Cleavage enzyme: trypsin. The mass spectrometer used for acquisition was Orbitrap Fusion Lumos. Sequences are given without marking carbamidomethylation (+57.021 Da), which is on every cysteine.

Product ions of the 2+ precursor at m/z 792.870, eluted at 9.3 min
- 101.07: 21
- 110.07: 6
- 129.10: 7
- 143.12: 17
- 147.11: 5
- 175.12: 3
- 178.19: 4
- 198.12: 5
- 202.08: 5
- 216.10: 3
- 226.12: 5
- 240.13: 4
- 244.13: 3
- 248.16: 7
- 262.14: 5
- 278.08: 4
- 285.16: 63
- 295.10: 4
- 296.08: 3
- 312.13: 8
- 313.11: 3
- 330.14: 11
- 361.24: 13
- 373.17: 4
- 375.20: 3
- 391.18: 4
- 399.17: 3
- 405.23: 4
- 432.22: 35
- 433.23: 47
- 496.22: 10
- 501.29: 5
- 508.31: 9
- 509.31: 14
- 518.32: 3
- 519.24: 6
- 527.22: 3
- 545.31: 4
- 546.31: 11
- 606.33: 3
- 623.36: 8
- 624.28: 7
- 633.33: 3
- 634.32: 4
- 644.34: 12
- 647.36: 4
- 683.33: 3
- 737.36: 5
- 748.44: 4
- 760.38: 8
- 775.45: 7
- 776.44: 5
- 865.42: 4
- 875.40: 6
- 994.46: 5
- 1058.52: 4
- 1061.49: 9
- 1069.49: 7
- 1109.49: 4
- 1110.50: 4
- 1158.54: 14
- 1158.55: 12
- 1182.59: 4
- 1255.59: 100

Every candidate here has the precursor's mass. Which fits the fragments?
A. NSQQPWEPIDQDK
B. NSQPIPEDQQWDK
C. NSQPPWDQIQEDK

C, peptide NSQPPWDQIQEDK.

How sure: 99%
Labelled peaks: 101.07: immonium Q; 129.10: y1-H2O; 147.11: y1; 202.08: b2; 244.13: y2-H2O; 262.14: y2; 312.13: b3-H2O; 313.11: b3-NH3; 330.14: b3; 373.17: y3-H2O; 391.18: y3; 496.22: int PPWD; 519.24: y4; 527.22: int PWDQ; 624.28: int PPWDQ; 737.36: int PPWDQI; 760.38: y6; 875.40: y7; 1061.49: y8; 1158.54: y9; 1255.59: y10